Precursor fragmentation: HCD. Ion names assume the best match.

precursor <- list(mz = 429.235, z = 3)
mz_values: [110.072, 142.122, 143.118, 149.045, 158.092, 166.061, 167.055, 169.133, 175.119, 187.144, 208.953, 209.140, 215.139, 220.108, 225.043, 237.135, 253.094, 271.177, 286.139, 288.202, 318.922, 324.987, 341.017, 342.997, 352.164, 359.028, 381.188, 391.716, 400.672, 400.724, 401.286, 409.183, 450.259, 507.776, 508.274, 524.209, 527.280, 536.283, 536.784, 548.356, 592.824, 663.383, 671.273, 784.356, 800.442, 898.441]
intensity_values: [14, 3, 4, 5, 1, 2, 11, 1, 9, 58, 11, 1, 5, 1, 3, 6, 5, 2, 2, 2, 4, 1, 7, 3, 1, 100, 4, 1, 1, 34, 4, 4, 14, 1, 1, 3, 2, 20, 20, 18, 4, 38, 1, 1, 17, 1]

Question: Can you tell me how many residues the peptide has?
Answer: It contains 11 residues.

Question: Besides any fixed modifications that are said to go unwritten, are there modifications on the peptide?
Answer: None to report.

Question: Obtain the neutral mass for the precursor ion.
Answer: 1284.683 Da, from (m/z − 1.00728) × 3.

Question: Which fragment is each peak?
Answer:
imm. H 110.072
y1-17 158.092
y1 175.119
a2 187.144
internal VH-28 209.140
b2 215.139
internal VH 237.135
internal HD 253.094
y2-17 271.177
internal LGD 286.139
y2 288.202
internal DVH 352.164
y6-18^2 391.716
y6^2 400.724
y3 401.286
internal GDVH 409.183
y7^2 450.259
y8^2 507.776
y9-18^2 527.280
y9^2 536.283
y9^2 iso1 536.784
y4 548.356
y10^2 592.824
y5 663.383
y6 800.442

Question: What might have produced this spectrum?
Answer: TLGDVHDFLLR - confident, 99%

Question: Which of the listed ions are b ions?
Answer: b2.

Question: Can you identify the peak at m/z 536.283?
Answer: m/z 536.283 is identified as y9^2, representing the last 9 residues (GDVHDFLLR), charge 2+.

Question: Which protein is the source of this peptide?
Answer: Ferrochelatase, mitochondrial (FECH, P22830), residues 81 to 91.

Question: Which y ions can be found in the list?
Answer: y1, y2, y3, y4, y5, y6, y7, y8, y9 and y10.